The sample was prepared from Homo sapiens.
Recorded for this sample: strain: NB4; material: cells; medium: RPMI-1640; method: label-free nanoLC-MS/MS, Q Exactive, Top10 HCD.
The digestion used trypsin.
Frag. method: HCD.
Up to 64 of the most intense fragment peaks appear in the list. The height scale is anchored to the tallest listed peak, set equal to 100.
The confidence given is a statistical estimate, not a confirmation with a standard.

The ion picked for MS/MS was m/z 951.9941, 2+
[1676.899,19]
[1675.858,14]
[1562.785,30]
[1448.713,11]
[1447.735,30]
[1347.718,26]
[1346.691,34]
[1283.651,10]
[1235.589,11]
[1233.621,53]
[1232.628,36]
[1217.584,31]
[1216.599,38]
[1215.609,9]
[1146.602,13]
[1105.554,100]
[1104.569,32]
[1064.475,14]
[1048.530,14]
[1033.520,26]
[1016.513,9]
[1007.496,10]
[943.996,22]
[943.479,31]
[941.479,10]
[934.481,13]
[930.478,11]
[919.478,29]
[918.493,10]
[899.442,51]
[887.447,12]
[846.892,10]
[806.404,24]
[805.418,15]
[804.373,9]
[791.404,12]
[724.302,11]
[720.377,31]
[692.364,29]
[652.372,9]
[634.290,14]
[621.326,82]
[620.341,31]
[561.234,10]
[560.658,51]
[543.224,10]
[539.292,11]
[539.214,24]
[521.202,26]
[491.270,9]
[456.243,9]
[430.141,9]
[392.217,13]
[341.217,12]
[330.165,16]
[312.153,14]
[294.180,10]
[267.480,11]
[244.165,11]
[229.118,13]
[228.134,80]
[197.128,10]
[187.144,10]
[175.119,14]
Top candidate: VQLDTIQGELNAPTQ(deam)FK, 90% or VQLDTIQGELN(deam)APTQFK, 5%
Localization is not certain.
Mods: deamidation on Q15
Calculated mass: 1901.9735 Da
Intensity explained: 49%
Cleavages seen: 12 of 16
Protein: Nucleoporin p54 (NUP54, Q7Z3B4)
Location: 412-428
Precursor neutral mass: 1901.974 Da
Stretches of unproven order: V1-Q2, P13-Q15, F16-K17
Peak identities (top candidate):
[1676.899,19] <unknown>
[1675.858,14] <y15>
[1562.785,30] <y14>
[1448.713,11] <unknown>
[1447.735,30] <y13>
[1347.718,26] <unknown>
[1346.691,34] <y12>
[1283.651,10] <unknown>
[1235.589,11] <unknown>
[1233.621,53] <y11>
[1232.628,36] <unknown>
[1217.584,31] <unknown>
[1216.599,38] <y11-NH3>
[1215.609,9] <y11-H2O>
[1146.602,13] <unknown>
[1105.554,100] <y10>
[1104.569,32] <unknown>
[1064.475,14] <unknown>
[1048.530,14] <y9>
[1033.520,26] <unknown>
[1016.513,9] <unknown>
[1007.496,10] <unknown>
[943.996,22] <unknown>
[943.479,31] <precursor-NH3++>
[941.479,10] <unknown>
[934.481,13] <unknown>
[930.478,11] <unknown>
[919.478,29] <y8>
[918.493,10] <unknown>
[899.442,51] <unknown>
[887.447,12] <unknown>
[846.892,10] <unknown>
[806.404,24] <y7>
[805.418,15] <unknown>
[804.373,9] <unknown>
[791.404,12] <unknown>
[724.302,11] <unknown>
[720.377,31] <unknown>
[692.364,29] <y6>
[652.372,9] <b6-H2O>
[634.290,14] <unknown>
[621.326,82] <y5>
[620.341,31] <unknown>
[561.234,10] <unknown>
[560.658,51] <unknown>
[543.224,10] <unknown>
[539.292,11] <b5-H2O>
[539.214,24] <unknown>
[521.202,26] <unknown>
[491.270,9] <unknown>
[456.243,9] <b4>
[430.141,9] <unknown>
[392.217,13] <unknown>
[341.217,12] <b3>
[330.165,16] <int(LDT)>
[312.153,14] <int(LDT-H2O)>
[294.180,10] <y2>
[267.480,11] <unknown>
[244.165,11] <unknown>
[229.118,13] <int(LD)>
[228.134,80] <b2>
[197.128,10] <unknown>
[187.144,10] <unknown>
[175.119,14] <unknown>